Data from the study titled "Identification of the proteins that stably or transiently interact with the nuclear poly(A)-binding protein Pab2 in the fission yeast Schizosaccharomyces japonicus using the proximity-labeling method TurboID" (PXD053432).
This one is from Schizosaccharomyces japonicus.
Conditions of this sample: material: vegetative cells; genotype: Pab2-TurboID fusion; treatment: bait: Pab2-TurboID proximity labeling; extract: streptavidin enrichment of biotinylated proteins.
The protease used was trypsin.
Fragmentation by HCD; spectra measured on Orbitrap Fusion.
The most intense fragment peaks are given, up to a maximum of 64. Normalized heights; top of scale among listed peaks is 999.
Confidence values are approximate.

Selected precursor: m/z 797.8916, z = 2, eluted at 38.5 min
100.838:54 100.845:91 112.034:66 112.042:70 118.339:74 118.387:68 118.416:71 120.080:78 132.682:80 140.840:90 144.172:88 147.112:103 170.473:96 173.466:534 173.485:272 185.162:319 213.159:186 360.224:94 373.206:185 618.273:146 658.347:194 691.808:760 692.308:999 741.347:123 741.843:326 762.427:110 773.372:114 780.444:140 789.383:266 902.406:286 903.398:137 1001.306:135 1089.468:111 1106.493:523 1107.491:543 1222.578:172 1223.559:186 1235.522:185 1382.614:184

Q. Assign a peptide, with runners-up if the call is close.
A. LVFEGFEDREPEK - high

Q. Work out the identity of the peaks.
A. 120.080 = Imm-F, 147.112 = y_1, 185.162 = a_2, 213.159 = b_2, 360.224 = b_3, 373.206 = y_3, 618.273 = y_10++, 658.347 = y_5, 691.808 = y_11++, 692.308 = y_11++ iso1, 741.347 = y_12++, 773.372 = y_6, 789.383 = parent-NH3++, 902.406 = y_7, 1089.468 = y_9-NH3, 1106.493 = y_9, 1107.491 = y_9 iso1, 1222.578 = b_10, 1382.614 = y_11